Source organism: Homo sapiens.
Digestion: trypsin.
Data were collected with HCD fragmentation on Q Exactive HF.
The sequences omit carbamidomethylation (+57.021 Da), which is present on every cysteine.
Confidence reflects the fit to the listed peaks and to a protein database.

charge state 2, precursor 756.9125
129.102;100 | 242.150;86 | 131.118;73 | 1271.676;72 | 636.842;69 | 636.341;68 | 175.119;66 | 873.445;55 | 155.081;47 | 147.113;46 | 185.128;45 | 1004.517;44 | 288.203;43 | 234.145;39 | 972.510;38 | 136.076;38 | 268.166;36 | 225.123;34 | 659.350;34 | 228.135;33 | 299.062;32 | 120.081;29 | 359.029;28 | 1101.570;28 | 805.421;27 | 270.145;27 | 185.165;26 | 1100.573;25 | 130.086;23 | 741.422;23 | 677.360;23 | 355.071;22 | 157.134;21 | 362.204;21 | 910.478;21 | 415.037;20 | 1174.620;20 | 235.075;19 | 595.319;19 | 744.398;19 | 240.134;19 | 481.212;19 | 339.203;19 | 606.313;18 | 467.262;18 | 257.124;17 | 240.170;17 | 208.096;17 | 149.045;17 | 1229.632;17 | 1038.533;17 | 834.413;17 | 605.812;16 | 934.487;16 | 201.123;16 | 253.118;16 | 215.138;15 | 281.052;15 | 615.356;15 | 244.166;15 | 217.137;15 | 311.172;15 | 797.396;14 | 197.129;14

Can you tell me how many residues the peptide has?
Its length is 13 residues.

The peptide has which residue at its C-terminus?
K, lysine.

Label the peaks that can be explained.
y1 = 147.11 | y2 = 234.15 | y3 = 362.20 | y5 = 677.36 | y6 = 805.42 | y8 = 1004.52 | y10 = 1174.62 | y11 = 1271.68 | y11^2 = 636.34 | b2 = 242.15 | b3 = 339.20 | b9 = 1038.53 | y1-18 = 129.10 | y1-17 = 130.09 | y5-18 = 659.35 | y9-17 = 1100.57 | b2-17 = 225.12 | int PGI = 268.17 | int PGIAQ = 467.26 | int PGIAQQ = 595.32 | y11^2 iso1 = 636.84 | y9-17 iso1 = 1101.57

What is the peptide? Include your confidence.
LQPGIAQQW[Oxidation]IQSK [90%]

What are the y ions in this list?
y1, y2, y3, y5, y6, y8, y10 and y11.

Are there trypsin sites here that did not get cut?
None.